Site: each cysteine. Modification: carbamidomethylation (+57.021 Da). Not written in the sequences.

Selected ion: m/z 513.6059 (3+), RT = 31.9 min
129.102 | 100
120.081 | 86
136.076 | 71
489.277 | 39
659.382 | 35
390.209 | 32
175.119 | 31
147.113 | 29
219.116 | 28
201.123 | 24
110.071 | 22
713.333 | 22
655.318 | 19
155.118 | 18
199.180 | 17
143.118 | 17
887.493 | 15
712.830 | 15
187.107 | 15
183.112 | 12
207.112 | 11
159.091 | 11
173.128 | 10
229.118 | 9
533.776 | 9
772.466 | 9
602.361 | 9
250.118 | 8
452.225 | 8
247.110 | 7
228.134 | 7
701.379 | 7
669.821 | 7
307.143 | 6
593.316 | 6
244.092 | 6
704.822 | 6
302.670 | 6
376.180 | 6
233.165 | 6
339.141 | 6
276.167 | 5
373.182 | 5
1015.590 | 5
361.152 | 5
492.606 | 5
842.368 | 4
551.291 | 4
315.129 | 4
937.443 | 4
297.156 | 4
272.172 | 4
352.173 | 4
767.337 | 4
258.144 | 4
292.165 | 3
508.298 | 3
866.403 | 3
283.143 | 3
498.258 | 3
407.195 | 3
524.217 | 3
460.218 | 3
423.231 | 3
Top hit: M(+15.99)VNYKDLGLVNTR
Confidence: 99%
Formula: C66H111N19O21S
Calculated mass: 1537.7923 Da
Error: +2.3 ppm
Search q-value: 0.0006
Order taken from the database: M1-V2
Ion assignments:
immonium Y	136.076
y1	175.119
b2-CH4SO	183.112
a2	219.116
b2	247.110
y2	276.167
b3-CH4SO	297.156
b3	361.152
y3-NH3	373.182
y3	390.209
internal YKD	407.195
b8-H2O^2	460.218
y4	489.277
y9^2	508.298
b4	524.217
y5	602.361
y6	659.382
b6	767.337
y7	772.466
y8	887.493
b8	937.443
y9	1015.590

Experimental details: Proteins were digested with trypsin. Tandem mass spectra were obtained on Q Exactive HF.